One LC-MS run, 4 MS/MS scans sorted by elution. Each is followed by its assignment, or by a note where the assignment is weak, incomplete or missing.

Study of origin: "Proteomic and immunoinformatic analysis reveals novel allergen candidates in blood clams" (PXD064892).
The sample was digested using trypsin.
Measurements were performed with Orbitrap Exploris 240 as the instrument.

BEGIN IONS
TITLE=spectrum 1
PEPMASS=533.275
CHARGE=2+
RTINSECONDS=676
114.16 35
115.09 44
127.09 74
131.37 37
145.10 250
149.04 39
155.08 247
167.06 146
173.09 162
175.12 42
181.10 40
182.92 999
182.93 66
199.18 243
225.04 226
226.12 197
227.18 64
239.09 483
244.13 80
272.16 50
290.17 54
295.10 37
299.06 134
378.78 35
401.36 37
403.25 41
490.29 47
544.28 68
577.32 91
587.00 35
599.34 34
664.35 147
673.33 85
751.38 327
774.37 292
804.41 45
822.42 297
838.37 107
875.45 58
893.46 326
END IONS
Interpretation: ATAASSSSLE[Methyl]K
Confidence: 0.90
Ions assigned: 751.38 y7, 893.46 y9, 822.42 y8, 145.10 a2, 155.08 b2-H2O, 226.12 b3-H2O, 173.09 b2, 664.35 y6, 577.32 y5, 244.13 b3, 875.45 y9-H2O, 290.17 y2, 272.16 y2-H2O, 490.29 y4, 804.41 y8-H2O, 403.25 y3

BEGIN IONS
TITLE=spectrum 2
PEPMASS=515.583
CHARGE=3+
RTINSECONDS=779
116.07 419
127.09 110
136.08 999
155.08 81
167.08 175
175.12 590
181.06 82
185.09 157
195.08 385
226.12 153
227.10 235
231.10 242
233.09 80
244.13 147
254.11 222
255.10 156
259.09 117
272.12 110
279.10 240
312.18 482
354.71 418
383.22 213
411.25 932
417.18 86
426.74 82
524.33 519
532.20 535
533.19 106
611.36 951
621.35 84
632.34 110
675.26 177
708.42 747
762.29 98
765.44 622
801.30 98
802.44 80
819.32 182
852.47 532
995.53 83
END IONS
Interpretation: QE[Methyl]YDE[Methyl]SGPSIVHR
Confidence: 0.85
Ions assigned: 136.08 imm Y, 611.36 y5, 411.25 y3, 708.42 y6, 765.44 y7, 175.12 y1, 532.20 b4-H2O, 852.47 y8, 524.33 y4, 312.18 y2, 354.71 y6++, 231.10 internal-E[Methyl]S, 279.10 internal-YD, 254.11 b2-H2O, 383.22 y7++, 819.32 b7-H2O, 675.26 b5-H2O, 167.08 internal-PS-H2O, 185.09 internal-PS, 255.10 b2-NH3, 244.13 a2, 259.09 internal-DE[Methyl], 127.09 internal-GP-CO, 272.12 b2, 762.29 b6-H2O, 417.18 b3-H2O, 995.53 y9, 426.74 y8++, 155.08 internal-GP

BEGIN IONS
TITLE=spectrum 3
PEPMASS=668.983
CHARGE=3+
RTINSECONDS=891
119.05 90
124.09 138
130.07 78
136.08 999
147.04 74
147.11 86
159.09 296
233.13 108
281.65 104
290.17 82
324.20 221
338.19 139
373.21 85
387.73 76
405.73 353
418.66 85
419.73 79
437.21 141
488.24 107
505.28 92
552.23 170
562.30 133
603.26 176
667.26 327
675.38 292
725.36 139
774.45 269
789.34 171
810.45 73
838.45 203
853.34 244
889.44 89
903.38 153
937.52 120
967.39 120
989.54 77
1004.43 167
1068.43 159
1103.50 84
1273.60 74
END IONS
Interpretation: YPIE[Methyl]HGIITNWDDM[Oxidation]E[Methyl]K
Confidence: 0.80
Ions assigned: 136.08 imm Y, 667.26 y5, 159.09 imm W, 853.34 y6, 603.26 y5-CH4SO, 789.34 y6-CH4SO, 552.23 y4, 1004.43 y8-CH4SO, 1068.43 y8, 903.38 y7-CH4SO, 437.21 y3, 967.39 y7, 937.52 b8, 233.13 a2, 488.24 y4-CH4SO, 147.11 y1, 418.66 y6-NH3++, 373.21 y3-CH4SO, 290.17 y2

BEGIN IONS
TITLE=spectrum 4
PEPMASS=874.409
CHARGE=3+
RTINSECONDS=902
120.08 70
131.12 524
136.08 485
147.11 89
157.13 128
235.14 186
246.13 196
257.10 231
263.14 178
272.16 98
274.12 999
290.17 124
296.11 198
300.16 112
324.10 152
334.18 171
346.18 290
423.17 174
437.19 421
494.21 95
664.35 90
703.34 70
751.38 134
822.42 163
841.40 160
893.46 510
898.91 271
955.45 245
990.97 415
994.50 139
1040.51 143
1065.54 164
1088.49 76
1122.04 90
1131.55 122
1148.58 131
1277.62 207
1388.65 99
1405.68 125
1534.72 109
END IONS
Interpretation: unassigned